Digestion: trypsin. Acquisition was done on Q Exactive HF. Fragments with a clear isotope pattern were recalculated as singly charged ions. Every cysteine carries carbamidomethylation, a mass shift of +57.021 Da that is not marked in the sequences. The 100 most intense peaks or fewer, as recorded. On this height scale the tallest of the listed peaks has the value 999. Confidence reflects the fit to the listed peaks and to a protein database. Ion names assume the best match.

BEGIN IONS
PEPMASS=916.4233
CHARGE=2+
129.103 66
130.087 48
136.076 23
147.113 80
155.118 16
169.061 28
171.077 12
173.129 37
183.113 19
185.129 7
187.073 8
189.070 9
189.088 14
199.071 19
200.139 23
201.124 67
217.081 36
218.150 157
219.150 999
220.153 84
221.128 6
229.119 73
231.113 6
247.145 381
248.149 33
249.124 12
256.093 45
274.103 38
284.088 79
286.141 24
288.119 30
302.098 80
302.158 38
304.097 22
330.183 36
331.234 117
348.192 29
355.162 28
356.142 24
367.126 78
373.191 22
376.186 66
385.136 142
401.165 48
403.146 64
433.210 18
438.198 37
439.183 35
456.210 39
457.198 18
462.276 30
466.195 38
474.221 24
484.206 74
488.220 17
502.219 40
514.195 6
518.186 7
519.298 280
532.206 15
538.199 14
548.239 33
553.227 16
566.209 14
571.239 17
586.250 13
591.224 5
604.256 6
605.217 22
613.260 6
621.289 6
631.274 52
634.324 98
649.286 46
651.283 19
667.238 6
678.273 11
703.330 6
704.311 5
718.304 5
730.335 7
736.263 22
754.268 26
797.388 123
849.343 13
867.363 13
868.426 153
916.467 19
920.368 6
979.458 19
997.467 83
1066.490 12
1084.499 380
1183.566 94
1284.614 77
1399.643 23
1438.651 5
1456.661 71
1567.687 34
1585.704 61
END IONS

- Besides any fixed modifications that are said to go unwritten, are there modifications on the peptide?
  Modifications to report: none.

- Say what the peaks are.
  [(219.150, "a2"), (247.145, "b2"), (1084.499, "y10"), (519.298, "y5"), (218.150, "y2"), (868.426, "y8"), (797.388, "y7"), (331.234, "y3"), (634.324, "y6"), (1183.566, "y11"), (220.153, "a2 isotope"), (997.467, "y9"), (302.098, "internal-EGD"), (147.113, "y1"), (284.088, "internal-EGD-H2O"), (1284.614, "y12"), (229.119, "internal-VE"), (1456.661, "y14"), (201.124, "y2-NH3"), (129.103, "y1-H2O"), (376.186, "b3"), (403.146, "internal-EGDT"), (1585.704, "y15"), (631.274, "b6-H2O"), (130.087, "y1-NH3"), (401.165, "internal-VEGD"), (649.286, "b6"), (256.093, "internal-GDT-H2O"), (274.103, "internal-GDT"), (217.081, "internal-DT"), (1567.687, "y15-H2O"), (248.149, "b2 isotope"), (548.239, "b5"), (462.276, "y4"), (288.119, "internal-SEA"), (348.192, "a3"), (169.061, "internal-EG-H2O"), (286.141, "internal-VEG"), (1399.643, "y13"), (136.076, "imm. Y"), (200.139, "y2-H2O"), (304.097, "internal-DGM"), (373.191, "internal-GMIA"), (199.071, "internal-DT-H2O"), (979.458, "y9-H2O"), (433.210, "b4"), (189.088, "internal-DT-CO"), (1066.490, "y10-H2O"), (189.070, "internal-GM"), (187.073, "internal-EG"), (185.129, "internal-IA"), (730.335, "b7-H2O"), (621.289, "a6"), (1438.651, "y14-H2O")]

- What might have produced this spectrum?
  1. FVEGDTVSEAYDGMIAK [very strong]

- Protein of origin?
  Uncharacterized protein (SMACR_01282, A0A8S8ZXI4), residues 428 to 444.

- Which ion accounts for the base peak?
  m/z 219.150 is due to a2, that is, the first 2 residues (FV), charge 1+, minus CO.